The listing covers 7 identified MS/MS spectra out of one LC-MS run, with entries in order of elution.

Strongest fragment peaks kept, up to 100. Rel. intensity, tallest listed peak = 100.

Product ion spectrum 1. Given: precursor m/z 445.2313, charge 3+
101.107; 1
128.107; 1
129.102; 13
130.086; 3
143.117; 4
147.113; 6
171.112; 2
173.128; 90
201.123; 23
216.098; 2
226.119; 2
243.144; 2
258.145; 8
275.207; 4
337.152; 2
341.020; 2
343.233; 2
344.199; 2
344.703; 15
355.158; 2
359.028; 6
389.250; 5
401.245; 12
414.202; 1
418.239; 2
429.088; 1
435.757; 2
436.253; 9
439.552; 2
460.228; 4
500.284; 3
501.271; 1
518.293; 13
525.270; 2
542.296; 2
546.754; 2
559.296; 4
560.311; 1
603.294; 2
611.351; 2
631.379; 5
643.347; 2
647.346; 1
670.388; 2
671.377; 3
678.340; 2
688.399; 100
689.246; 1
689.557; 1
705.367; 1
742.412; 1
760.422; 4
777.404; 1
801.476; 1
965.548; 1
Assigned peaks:
* 147.113 = y1
* 705.367 = y5
* 546.754 = y9++
* 603.294 = y10++
* 343.233 = b3
* 129.102 = y1-H2O
* 130.086 = y1-NH3
* 258.145 = y2-H2O
* 101.107 = a1
* 439.552 = precursor-NH3+++
Putative peptide: KITNGDKDWEK [good]
PTMs: none
Calculated mass: 1332.6674 Da
Cleavages seen: 5 of 10
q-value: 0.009
Probably mixed in: SLGIENKK (2+, m/z 444.76): b2 201.123, y2 275.207, y3 389.250, y4 518.293, y5 631.379, y6 688.399, b7 742.412

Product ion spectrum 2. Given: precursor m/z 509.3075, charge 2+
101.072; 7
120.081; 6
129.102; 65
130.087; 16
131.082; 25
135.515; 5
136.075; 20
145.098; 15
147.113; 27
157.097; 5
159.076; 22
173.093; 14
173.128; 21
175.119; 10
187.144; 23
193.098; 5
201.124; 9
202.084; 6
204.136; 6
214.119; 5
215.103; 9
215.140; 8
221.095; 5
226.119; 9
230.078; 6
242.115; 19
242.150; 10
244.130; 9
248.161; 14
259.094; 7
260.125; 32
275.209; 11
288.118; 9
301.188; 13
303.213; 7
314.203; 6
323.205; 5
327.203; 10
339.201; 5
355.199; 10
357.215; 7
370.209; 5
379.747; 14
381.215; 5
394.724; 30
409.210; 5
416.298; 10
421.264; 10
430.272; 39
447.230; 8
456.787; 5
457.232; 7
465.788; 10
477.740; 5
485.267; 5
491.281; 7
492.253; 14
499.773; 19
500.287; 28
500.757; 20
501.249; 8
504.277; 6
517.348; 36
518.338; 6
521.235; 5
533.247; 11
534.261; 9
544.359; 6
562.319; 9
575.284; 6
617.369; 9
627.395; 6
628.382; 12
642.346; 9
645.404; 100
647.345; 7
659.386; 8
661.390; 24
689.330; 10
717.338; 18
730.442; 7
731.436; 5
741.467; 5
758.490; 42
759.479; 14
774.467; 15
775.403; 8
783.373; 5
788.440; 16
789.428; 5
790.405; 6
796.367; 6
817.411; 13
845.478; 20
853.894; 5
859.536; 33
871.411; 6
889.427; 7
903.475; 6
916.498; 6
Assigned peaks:
* 147.113 = y1
* 303.213 = y2
* 416.298 = y3
* 517.348 = y4
* 645.404 = y5
* 323.205 = y5++
* 758.490 = y6
* 379.747 = y6++
* 859.536 = y7
* 430.272 = y7++
* 465.788 = y8++
* 159.076 = b2
* 260.125 = b3
* 129.102 = y1-H2O
* 130.087 = y1-NH3
* 627.395 = y5-H2O
* 628.382 = y5-NH3
* 314.203 = y5-H2O++
* 741.467 = y6-NH3
* 421.264 = y7-H2O++
* 456.787 = y8-H2O++
* 242.115 = b3-H2O
* 355.199 = b4-H2O
* 131.082 = a2
* 101.072 = imm Q
Putative peptide: SATIQTIRK [firm]
PTMs: none
Calculated mass: 1016.5978 Da
Cleavages seen: 8 of 8
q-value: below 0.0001
Probably mixed in: NDFRPSPGK (2+, m/z 509.26): y2 204.136, b2 230.078, y3 301.188, b4 533.247, y7 788.440, b8 871.411

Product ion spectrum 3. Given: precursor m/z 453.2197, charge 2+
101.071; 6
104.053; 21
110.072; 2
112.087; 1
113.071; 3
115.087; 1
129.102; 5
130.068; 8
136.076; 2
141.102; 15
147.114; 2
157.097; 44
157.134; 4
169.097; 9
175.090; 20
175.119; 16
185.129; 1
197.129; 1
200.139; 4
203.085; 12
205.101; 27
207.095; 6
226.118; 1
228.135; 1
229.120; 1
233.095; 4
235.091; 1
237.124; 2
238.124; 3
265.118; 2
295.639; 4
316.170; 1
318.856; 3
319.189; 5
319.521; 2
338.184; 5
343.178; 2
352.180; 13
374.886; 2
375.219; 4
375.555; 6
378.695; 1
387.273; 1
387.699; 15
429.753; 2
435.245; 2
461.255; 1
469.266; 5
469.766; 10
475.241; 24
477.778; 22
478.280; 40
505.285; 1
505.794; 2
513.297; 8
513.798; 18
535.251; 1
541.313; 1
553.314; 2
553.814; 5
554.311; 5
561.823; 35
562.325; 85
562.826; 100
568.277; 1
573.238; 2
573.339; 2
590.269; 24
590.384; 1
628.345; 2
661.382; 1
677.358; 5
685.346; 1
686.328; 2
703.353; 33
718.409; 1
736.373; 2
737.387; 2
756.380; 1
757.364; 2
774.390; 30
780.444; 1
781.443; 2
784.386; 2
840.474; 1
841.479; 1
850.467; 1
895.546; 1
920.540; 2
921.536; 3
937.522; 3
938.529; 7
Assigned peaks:
* 175.119 = y1
* 338.184 = y2
* 475.241 = y3
* 590.269 = y4
* 295.639 = y4++
* 703.353 = y5
* 352.180 = y5++
* 774.390 = y6
* 387.699 = y6++
* 203.085 = b2
* 316.170 = b3
* 573.238 = y4-NH3
* 685.346 = y5-H2O
* 686.328 = y5-NH3
* 343.178 = y5-H2O++
* 756.380 = y6-H2O
* 757.364 = y6-NH3
* 378.695 = y6-H2O++
* 175.090 = a2
* 104.053 = imm M
* 110.072 = imm H
* 112.087 = imm R-NH3
* 136.076 = imm Y
Putative peptide: MALDHYR [firm]
PTMs: none
Calculated mass: 904.4225 Da
Cleavages seen: 6 of 6
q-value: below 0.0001

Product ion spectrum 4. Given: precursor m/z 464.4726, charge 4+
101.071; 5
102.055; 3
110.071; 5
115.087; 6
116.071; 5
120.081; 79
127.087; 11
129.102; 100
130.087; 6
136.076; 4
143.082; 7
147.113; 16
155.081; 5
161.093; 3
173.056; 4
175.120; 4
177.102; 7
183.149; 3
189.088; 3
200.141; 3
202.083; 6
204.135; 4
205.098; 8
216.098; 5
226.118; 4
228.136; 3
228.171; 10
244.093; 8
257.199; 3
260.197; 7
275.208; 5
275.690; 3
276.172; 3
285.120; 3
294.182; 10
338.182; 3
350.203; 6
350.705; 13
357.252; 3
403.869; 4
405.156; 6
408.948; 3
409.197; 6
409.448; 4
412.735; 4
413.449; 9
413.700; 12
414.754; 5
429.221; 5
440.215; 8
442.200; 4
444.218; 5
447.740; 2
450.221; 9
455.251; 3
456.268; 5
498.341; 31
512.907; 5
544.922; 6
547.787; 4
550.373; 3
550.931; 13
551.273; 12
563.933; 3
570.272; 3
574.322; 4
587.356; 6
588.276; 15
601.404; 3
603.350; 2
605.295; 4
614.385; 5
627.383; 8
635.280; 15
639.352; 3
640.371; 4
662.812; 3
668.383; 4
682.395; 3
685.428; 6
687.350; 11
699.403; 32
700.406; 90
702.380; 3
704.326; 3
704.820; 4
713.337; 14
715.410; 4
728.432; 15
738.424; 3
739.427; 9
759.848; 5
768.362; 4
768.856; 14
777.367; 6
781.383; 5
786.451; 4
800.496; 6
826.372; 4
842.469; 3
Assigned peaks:
* 147.113 = y1
* 275.208 = y2
* 550.373 = y4
* 275.690 = y4++
* 547.787 = y8++
* 605.295 = y9++
* 403.869 = y9+++
* 662.812 = y10++
* 713.337 = y11++
* 777.367 = y12++
* 550.931 = y13+++
* 413.449 = y13++++
* 205.098 = b2
* 129.102 = y1-H2O
* 130.087 = y1-NH3
* 257.199 = y2-H2O
* 412.735 = y6-H2O++
* 704.326 = y11-H2O++
* 704.820 = y11-NH3++
* 768.362 = y12-H2O++
* 768.856 = y12-NH3++
* 177.102 = a2
* 101.071 = imm Q
* 102.055 = imm E
* 110.071 = imm H
* 120.081 = imm F
* 136.076 = imm Y
* 413.700 = y13++++ 13C
Putative peptide: FGPQTDDHDYEFKKK [firm]
PTMs: none
Calculated mass: 1853.8584 Da
Cleavages seen: 9 of 14
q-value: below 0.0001

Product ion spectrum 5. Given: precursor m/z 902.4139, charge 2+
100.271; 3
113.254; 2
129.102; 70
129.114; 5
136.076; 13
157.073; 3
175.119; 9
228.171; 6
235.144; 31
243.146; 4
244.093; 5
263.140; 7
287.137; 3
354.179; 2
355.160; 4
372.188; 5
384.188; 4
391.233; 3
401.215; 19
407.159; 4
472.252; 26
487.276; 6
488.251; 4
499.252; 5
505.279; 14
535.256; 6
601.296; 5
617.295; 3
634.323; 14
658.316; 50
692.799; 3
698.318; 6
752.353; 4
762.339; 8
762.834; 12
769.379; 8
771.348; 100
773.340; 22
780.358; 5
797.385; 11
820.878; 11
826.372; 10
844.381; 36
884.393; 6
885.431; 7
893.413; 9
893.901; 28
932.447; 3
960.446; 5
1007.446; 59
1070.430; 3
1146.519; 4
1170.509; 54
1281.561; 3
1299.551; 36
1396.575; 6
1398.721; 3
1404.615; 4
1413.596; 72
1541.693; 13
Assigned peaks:
* 175.119 = y1
* 401.215 = y3
* 472.252 = y4
* 601.296 = y5
* 658.316 = y6
* 773.340 = y7
* 844.381 = y8
* 1007.446 = y9
* 1170.509 = y10
* 1299.551 = y11
* 1413.596 = y12
* 1541.693 = y13
* 771.348 = y13++
* 820.878 = y14++
* 263.140 = b2
* 391.233 = b3
* 505.279 = b4
* 634.323 = b5
* 797.385 = b6
* 960.446 = b7
* 1146.519 = b9
* 287.137 = y2-NH3
* 384.188 = y3-NH3
* 826.372 = y8-H2O
* 1396.575 = y12-NH3
* 762.339 = y13-H2O++
* 762.834 = y13-NH3++
* 488.251 = b4-NH3
* 617.295 = b5-NH3
* 780.358 = b6-NH3
* 235.144 = a2
* 932.447 = a7
* 893.413 = precursor-H2O++
* 893.901 = precursor-NH3++
* 228.171 = int. VK
* 243.146 = int. KN
* 244.093 = int. NE
* 354.179 = int. KNE-H2O
* 355.160 = int. GEAP
* 372.188 = int. KNE
* 407.159 = int. NEY
* 535.256 = int. KNEY
* 129.114 = imm R
* 136.076 = imm Y
Putative peptide: YVKNEYYADGEAPER [firm]
PTMs: none
Calculated mass: 1802.8111 Da
Cleavages seen: 13 of 14
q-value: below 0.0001

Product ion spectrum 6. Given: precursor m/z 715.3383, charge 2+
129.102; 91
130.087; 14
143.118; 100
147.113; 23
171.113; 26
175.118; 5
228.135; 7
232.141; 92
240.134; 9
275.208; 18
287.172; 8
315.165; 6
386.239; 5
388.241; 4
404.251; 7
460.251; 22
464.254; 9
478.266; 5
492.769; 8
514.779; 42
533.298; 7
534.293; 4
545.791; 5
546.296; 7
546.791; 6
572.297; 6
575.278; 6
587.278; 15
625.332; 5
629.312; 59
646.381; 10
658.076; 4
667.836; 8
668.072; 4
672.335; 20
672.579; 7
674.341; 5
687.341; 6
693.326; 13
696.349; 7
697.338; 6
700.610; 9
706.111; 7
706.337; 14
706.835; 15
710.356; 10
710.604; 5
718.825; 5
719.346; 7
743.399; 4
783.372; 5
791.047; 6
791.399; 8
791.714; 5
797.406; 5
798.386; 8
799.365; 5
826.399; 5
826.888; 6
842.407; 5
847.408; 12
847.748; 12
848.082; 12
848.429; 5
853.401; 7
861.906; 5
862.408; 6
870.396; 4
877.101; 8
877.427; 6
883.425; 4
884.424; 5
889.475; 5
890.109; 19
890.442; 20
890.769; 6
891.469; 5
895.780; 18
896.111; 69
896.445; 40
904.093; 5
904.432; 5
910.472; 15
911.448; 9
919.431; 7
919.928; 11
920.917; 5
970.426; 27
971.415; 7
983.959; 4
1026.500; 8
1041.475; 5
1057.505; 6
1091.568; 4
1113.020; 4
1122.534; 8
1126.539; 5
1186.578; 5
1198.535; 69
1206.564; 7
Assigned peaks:
* 175.118 = y1
* 232.141 = y2
* 460.251 = y4
* 575.278 = y5
* 674.341 = y6
* 464.254 = y8++
* 514.779 = y9++
* 572.297 = y10++
* 629.312 = y11++
* 970.426 = b9
* 1198.535 = b11
* 910.472 = y8-NH3
* 1126.539 = y10-NH3
* 706.337 = precursor-H2O++
* 706.835 = precursor-H2O++ 13C
Putative peptide: GDNDTPRVDIDGR [firm]
PTMs: none
Calculated mass: 1428.6593 Da
Cleavages seen: 9 of 12
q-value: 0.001

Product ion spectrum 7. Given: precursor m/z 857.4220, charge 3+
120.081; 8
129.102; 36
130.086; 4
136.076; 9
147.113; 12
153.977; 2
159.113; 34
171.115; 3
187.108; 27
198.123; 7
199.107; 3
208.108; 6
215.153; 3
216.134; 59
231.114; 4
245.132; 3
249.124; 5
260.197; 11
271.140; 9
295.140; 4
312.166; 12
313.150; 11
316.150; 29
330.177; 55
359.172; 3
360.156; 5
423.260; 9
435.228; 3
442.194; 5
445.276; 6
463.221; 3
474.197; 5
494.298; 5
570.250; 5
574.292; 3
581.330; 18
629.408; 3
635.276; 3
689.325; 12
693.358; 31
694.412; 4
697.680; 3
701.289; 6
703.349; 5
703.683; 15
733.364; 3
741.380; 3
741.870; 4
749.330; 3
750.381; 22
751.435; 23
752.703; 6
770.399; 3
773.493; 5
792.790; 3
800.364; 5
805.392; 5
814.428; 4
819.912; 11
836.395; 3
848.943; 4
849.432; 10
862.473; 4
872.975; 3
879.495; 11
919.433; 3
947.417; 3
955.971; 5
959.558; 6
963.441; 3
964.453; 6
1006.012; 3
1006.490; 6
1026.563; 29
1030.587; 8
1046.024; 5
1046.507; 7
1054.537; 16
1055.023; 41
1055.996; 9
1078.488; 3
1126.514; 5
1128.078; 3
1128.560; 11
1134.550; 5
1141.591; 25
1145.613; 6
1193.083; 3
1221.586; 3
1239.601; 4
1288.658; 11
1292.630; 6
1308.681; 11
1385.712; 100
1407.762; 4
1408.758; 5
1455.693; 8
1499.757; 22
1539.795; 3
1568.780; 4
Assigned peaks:
* 147.113 = y1
* 260.197 = y2
* 445.276 = y4
* 773.493 = y7
* 959.558 = y9
* 1030.587 = y10
* 1145.613 = y11
* 1308.681 = y12
* 1407.762 = y13
* 1006.012 = y18++
* 1054.537 = y19++
* 187.108 = b2
* 316.150 = b3
* 463.221 = b4
* 129.102 = y1-H2O
* 130.086 = y1-NH3
* 1046.024 = y19-NH3++
* 159.113 = a2
* 295.140 = int. PTN-H2O
* 313.150 = int. PTN
* 359.172 = int. QMV
* 442.194 = int. PTNE
* 570.250 = int. PTNEQ
* 701.289 = int. PTNEQM
* 120.081 = imm F
* 136.076 = imm Y
* 1408.758 = y13 13C
Putative peptide: SVEFPTNEQMVYDAGESLKANLK [firm]
PTMs: none
Calculated mass: 2569.2370 Da
Cleavages seen: 13 of 22
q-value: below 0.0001

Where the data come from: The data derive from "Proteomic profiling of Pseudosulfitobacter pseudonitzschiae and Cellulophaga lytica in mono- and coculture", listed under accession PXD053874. The study covers Cellulophaga lytica and Pseudosulfitobacter pseudonitzschiae. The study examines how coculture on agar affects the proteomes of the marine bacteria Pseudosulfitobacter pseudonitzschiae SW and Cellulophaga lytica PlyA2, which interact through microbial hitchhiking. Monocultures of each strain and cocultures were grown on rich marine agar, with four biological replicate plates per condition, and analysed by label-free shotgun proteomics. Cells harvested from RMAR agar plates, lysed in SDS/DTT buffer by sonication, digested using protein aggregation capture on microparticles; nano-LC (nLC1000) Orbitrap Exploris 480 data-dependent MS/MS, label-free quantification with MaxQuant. Experimental condition: material: cells from agar colonies; medium: RMAR agar (1.2% agar). The digest was prepared with trypsin. The instrument in this experiment was Orbitrap Exploris 480; ions were fragmented by HCD.